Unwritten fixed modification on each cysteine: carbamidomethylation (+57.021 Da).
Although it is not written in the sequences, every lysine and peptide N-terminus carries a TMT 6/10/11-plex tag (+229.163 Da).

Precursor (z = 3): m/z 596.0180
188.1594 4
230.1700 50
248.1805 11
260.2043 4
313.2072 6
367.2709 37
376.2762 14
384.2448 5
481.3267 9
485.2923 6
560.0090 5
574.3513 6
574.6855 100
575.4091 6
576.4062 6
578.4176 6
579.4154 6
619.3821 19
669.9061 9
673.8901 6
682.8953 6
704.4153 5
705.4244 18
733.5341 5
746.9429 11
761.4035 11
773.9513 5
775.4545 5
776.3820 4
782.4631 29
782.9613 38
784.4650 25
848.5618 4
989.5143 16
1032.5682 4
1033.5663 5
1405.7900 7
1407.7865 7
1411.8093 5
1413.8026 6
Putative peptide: M(+15.99)ATFEIDKK
ID confidence: 99%
Modified residues: oxidation on M1
Matched intensity: 57%
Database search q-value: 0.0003
Organism: Rattus norvegicus
Observed mass: 1785.032 Da
Peak labels: 230.1700 -> whole tag | 367.2709 -> y2++ | 376.2762 -> y1 | 384.2448 -> b2-CH4SO | 481.3267 -> y4++ | 485.2923 -> b3-CH4SO | 574.6855 -> p-CH4SO+++ | 619.3821 -> y6++ | 669.9061 -> y7++ | 705.4244 -> y8++ | 733.5341 -> y2 | 761.4035 -> b5-CH4SO | 848.5618 -> y3 | 989.5143 -> b7-CH4SO

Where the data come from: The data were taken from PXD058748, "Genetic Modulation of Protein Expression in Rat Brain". The biological source of the sample is Rattus norvegicus. Sample conditions: material: whole brain. enzyme=trypsin. Measured on Orbitrap Fusion (HCD).